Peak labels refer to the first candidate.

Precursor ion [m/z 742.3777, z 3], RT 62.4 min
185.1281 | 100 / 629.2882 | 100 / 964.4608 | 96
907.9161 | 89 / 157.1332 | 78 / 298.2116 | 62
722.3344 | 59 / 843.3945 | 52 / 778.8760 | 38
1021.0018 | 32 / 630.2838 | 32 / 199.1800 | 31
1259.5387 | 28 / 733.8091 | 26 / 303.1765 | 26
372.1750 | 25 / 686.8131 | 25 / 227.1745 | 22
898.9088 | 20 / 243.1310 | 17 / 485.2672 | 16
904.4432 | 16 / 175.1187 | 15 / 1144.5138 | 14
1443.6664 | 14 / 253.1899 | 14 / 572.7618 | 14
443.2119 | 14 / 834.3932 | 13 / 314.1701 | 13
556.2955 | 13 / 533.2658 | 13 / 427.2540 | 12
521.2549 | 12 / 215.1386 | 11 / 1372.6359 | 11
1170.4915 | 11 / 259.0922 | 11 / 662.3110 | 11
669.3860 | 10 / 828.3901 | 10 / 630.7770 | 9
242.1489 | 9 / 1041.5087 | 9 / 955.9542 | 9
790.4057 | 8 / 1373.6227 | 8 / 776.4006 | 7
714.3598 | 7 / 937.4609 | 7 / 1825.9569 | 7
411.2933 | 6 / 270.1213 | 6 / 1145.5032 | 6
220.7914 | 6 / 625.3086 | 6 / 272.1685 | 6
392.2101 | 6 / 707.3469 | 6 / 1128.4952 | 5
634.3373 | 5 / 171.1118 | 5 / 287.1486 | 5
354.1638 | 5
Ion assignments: y1 +R (175.1187), y2 +Q (303.1765), y4 +TE (533.2658), y5 +E (662.3110), y6 +K (790.4057), y7 +N (904.4432), y8 +H (1041.5087), y8++ (521.2549), y9 +C (1144.5138), y9++ (572.7618), y10 +D (1259.5387), y10++ (630.2838), y11 +I (1372.6359), y11++ (686.8131), y12 +A (1443.6664), y12++ (722.3344), y13++ +I (778.8760), y14++ +E (843.3945), y15++ +E (907.9161), y16++ +L (964.4608), y17++ +I (1021.0018), b2 +AL (185.1281), b3 +I (298.2116), b4 +L (411.2933), b6 +EE (669.3860), y14-H2O++ (834.3932), y15-H2O++ (898.9088), y16-NH3++ (955.9542), a2 (157.1332), internal-LI-CO (199.1800), internal-LE-CO (215.1386), internal-LI (227.1745), internal-LE (243.1310), internal-EE (259.0922), internal-EIA (314.1701), internal-LEE-H2O (354.1638), internal-LEE (372.1750), internal-EIAI (427.2540), internal-EEIA (443.2119)
Putative IDs:
- ALILEEIAIDCHNKETEQR (99%)
Monoisotopic mass: 2224.1158 Da
Error: -2.0 ppm
Matched intensity: 78%
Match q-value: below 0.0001
Protein match: Amyloid protein-binding protein 2 (APPBP2, Q92624)
Location: 383-401
Protein's organism: Homo sapiens

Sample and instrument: The sample was prepared from Homo sapiens. Conditions of this sample: strain: HEK293; material: cell lysate; extract: GFP-Trap affinity pull-down. Proteolysis was carried out with trypsin. Note that the data were acquired on Q Exactive HF-X with HCD fragmentation.